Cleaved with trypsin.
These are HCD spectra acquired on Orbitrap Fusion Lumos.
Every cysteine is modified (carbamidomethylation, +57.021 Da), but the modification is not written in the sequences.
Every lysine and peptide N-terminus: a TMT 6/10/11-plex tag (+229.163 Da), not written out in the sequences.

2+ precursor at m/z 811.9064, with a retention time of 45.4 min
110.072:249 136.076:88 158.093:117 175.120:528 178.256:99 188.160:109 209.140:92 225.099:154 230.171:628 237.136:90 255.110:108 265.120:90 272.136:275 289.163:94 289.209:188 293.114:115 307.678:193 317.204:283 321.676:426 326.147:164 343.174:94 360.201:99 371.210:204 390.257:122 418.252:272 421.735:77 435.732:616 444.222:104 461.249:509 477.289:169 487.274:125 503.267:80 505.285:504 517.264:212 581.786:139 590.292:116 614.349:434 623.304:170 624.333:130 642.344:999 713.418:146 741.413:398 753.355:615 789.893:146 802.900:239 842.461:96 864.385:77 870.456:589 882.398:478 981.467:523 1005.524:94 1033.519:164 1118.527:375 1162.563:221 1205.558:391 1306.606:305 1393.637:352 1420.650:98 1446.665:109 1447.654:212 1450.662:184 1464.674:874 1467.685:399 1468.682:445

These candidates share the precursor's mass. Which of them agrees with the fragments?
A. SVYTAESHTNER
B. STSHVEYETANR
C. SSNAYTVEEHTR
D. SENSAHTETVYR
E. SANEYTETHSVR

Answer: B

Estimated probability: 99%
Peak assignments: 642.344 -> b4+; 230.171 -> tag ion; 435.732 -> b6++; 753.355 -> y6+; 870.456 -> b6+; 175.120 -> y1+; 981.467 -> y8+; 461.249 -> y4+; 505.285 -> b3+; 882.398 -> y7+; 614.349 -> a4+; 741.413 -> b5+; 1205.558 -> y10+; 1118.527 -> y9+; 1306.606 -> y11+; 317.204 -> b1+; 272.136 -> y2-NH3+; 418.252 -> b2+; 110.072 -> imm(H); 802.900 -> parent-H2O++; 1162.563 -> b8+; 517.264 -> b7++; 289.209 -> a1+; 623.304 -> b9-H2O++; 477.289 -> a3+; 326.147 -> int(TSH); 1033.519 -> b7+; 225.099 -> int(SH); 713.418 -> a5+; 581.786 -> b8++; 624.333 -> b4-H2O+; 487.274 -> b3-H2O+; 390.257 -> a2+; 158.093 -> y1-NH3+; 590.292 -> y5+; 293.114 -> int(EY); 444.222 -> y4-NH3+; 360.201 -> y3+; 842.461 -> a6+; 1005.524 -> a7+; 289.163 -> y2+; 343.174 -> y3-NH3+; 209.140 -> int(HV-CO); 237.136 -> int(HV); 265.120 -> int(EY-CO); 136.076 -> imm(Y); 864.385 -> y7-H2O+